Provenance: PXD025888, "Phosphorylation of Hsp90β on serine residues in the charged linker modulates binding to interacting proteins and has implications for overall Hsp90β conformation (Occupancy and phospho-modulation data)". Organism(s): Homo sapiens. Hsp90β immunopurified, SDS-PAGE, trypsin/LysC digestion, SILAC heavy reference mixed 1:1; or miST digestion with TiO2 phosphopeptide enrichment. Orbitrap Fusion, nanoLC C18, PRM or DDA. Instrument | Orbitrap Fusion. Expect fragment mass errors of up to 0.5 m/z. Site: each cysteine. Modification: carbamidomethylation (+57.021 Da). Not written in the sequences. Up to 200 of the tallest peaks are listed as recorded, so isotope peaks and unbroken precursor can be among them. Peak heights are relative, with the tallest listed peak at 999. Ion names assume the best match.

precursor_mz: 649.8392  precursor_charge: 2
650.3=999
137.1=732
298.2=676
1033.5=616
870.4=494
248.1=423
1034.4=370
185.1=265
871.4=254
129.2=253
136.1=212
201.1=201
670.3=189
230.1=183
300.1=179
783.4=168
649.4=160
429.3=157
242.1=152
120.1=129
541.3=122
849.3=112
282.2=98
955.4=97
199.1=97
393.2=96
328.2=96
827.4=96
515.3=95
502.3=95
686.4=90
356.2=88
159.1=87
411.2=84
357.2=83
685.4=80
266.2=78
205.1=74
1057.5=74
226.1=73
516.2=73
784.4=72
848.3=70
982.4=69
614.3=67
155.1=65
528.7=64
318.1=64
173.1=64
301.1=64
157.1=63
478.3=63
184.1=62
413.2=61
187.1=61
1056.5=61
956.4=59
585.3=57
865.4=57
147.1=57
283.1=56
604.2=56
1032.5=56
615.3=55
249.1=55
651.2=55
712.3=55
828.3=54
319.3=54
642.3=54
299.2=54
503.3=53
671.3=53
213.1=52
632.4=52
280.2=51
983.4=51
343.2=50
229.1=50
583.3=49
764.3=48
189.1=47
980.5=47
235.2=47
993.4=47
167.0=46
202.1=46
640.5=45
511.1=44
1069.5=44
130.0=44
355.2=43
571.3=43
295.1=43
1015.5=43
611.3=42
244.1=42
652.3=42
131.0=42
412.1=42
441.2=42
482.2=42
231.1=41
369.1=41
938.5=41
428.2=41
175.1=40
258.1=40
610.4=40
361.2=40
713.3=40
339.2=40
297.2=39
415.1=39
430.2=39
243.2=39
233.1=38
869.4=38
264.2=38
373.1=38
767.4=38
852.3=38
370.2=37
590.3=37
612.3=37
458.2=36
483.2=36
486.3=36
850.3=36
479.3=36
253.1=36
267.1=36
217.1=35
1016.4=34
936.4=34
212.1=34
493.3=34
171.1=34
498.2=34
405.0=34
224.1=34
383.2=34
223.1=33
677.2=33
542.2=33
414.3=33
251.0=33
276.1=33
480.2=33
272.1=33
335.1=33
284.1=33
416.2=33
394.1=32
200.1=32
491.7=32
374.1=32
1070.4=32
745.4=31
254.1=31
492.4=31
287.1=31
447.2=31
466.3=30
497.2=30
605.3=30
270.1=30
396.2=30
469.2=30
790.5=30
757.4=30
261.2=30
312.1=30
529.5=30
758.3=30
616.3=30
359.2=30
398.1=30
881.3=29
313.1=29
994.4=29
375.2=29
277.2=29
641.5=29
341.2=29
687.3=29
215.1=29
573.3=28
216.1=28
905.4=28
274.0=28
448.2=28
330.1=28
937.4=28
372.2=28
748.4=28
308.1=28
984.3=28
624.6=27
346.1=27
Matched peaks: 185.1 y1+ +R(+10), 298.2 y2+ +I, 413.2 y3+ +D, 541.3 y4+ +Q, 670.3 y5+ +E, 783.4 y6+ +L, 870.4 y7+ +S, 1033.5 y8+ +Y, 266.2 b2+ +EK(+8), 429.3 b3+ +Y, 516.2 b4+ +S, 1015.5 y8-H2O+, 248.1 b2-H2O+, 411.2 b3-H2O+, 611.3 b5-H2O+, 869.4 b7-NH3+, 136.1 immonium Y, 430.2 b3+ M+1, 542.2 y4+ M+1, 671.3 y5+ M+1, 784.4 y6+ M+1, 871.4 y7+ M+1, 1034.4 y8+ M+1
Ranked matches: {"EK(+8)YSLEQDIR(+10)": "confident"}
Mods: a heavy SILAC label on K2 and a heavy SILAC label on R10 | Theoretical neutral mass: 1297.6633 Da | Share of listed intensity explained: 30% | Species: Homo sapiens | Stretches of unproven order: E1-K2